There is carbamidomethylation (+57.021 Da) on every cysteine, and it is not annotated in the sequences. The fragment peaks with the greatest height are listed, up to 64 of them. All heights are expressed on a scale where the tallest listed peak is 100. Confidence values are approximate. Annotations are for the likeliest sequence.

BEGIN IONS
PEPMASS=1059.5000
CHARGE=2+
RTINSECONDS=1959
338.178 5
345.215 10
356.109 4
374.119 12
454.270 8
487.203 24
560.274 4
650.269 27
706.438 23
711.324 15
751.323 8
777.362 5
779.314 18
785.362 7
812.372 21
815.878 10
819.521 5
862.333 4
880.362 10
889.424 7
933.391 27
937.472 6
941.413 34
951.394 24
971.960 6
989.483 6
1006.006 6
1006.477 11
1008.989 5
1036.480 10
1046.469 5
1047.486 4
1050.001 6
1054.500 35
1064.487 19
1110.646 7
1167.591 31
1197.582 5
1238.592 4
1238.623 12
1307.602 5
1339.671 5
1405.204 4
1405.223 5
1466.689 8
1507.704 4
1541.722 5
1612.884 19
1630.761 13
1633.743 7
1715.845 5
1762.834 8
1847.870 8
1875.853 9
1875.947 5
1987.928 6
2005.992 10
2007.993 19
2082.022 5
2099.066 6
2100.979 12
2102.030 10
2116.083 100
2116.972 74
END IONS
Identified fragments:
y2 +YR	338.178
y5 +NCV	711.324
y6 +T	812.372
y7 +E	941.413
y8 +I	1054.500
y9 +I	1167.591
y10 +A	1238.623
y11 +T	1339.671
y15^2+	937.472
b3 +EDE	374.119
b4 +L	487.203
b5 +Y	650.269
b6 +E	779.314
b7 +T	880.362
b8 +A	951.394
b9 +I	1064.487
y8-H2O	1036.480
b3-H2O	356.109
b7-H2O	862.333
b8-H2O	933.391
b9-H2O	1046.469
Peptide matches:
* EDELYETAIIETNCVYR	firm, 99%
Share of listed intensity explained: 41%
From protein: Supervillin (Svil, Q8K4L3)
Residues: 1507-1523
Protein's organism: Mus musculus
Precursor neutral mass: 2116.985 Da

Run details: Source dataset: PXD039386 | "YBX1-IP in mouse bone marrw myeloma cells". The origin of the sample is Mus musculus. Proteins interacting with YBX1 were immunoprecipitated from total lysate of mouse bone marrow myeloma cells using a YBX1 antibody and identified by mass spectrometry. Protease used: trypsin. Setup: Q Exactive HF, CID.